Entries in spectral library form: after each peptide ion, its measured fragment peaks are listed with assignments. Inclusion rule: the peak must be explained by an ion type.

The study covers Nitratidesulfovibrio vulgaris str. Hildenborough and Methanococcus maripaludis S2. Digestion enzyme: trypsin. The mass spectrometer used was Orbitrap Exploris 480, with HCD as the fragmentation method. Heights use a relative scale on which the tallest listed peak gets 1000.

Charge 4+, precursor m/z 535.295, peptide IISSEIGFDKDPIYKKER
956.499 = 220 [y16²⁺]
933.554 = 415 [y7]
912.989 = 159 [y15²⁺]
869.460 = 181 [y14²⁺]
804.940 = 354 [y13²⁺]
748.400 = 1000 [y12²⁺]
723.414 = 389 [y5]
719.889 = 149 [y11²⁺]
646.357 = 145 [y10²⁺]
638.000 = 650 [y16³⁺]
608.988 = 140 [y15³⁺]
499.266 = 399 [y12³⁺]
467.280 = 975 [y7²⁺]
432.256 = 148 [y3]
391.197 = 341 [int FDK]
326.172 = 169 [int DPI]
304.115 = 206 [int SSE]
286.104 = 306 [int SSE-H2O]
227.177 = 184 [b2]
199.181 = 751 [a2]
175.120 = 323 [y1]
136.076 = 148 [Imm-Y]
120.081 = 178 [Imm-F]
Probability: 99%

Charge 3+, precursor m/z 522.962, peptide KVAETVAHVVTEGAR
939.506 = 249 [y9]
868.469 = 316 [y8]
836.461 = 78 [b8]
731.408 = 484 [y7]
719.890 = 327 [y14²⁺]
699.406 = 277 [b7]
682.379 = 72 [b7-NH3]
670.354 = 696 [y13²⁺]
634.833 = 80 [y12²⁺]
632.339 = 1000 [y6]
570.309 = 140 [y11²⁺]
533.269 = 419 [y5]
517.286 = 152 [precursor-NH3³⁺]
470.254 = 72 [y9²⁺]
468.273 = 155 [b9²⁺]
434.736 = 182 [y8²⁺]
418.737 = 380 [b8²⁺]
410.224 = 95 [b8-NH3²⁺]
401.207 = 90 [int VAET]
303.179 = 112 [y3]
302.136 = 80 [int AET]
201.124 = 129 [int TV]
175.119 = 153 [y1]
110.072 = 906 [Imm-H]
Probability: 99%

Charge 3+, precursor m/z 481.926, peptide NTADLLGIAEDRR
912.500 = 28 [y8-NH3]
816.436 = 59 [y7]
799.408 = 109 [y7-NH3]
665.361 = 217 [y12²⁺]
656.360 = 45 [y12-H2O²⁺]
629.305 = 81 [y5-NH3]
614.839 = 1000 [y11²⁺]
605.834 = 39 [y11-H2O²⁺]
579.320 = 831 [y10²⁺]
570.317 = 30 [y10-H2O²⁺]
521.806 = 645 [y9²⁺]
476.253 = 66 [precursor-NH3³⁺]
475.921 = 62 [precursor-H2O³⁺]
465.264 = 488 [y8²⁺]
446.249 = 45 [y3]
408.721 = 409 [y7²⁺]
399.226 = 27 [int DLLG]
385.137 = 26 [b4-NH3]
380.211 = 33 [y6²⁺]
331.221 = 259 [y2]
313.211 = 32 [y2-H2O]
300.156 = 60 [int ADL]
288.120 = 23 [int TAD]
270.110 = 24 [b3-NH3]
269.127 = 26 [b3-H2O]
229.120 = 33 [int DL]
223.628 = 33 [y3²⁺]
216.099 = 156 [b2]
201.124 = 43 [int DL-CO]
199.073 = 34 [b2-NH3]
198.089 = 50 [b2-H2O]
188.104 = 240 [a2]
175.120 = 120 [y1]
166.114 = 96 [y2²⁺]
Probability: 99%

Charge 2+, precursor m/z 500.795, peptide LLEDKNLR
887.498 = 207 [y7]
774.414 = 1000 [y6]
757.393 = 53 [y6-NH3]
756.402 = 82 [y6-H2O]
645.371 = 358 [y5]
628.345 = 13 [y5-NH3]
530.342 = 229 [y4]
492.278 = 21 [precursor-NH3²⁺]
471.252 = 13 [b4]
444.253 = 556 [y7²⁺]
402.246 = 78 [y3]
387.710 = 115 [y6²⁺]
378.705 = 262 [y6-H2O²⁺]
358.164 = 15 [int LED]
356.222 = 22 [b3]
323.189 = 42 [y5²⁺]
288.206 = 27 [y2]
243.135 = 33 [int LE]
227.176 = 191 [b2]
215.140 = 33 [int LE-CO]
199.181 = 524 [a2]
175.120 = 73 [y1]
Probability: 90%
Competing matches: IIEDNKIR - 5%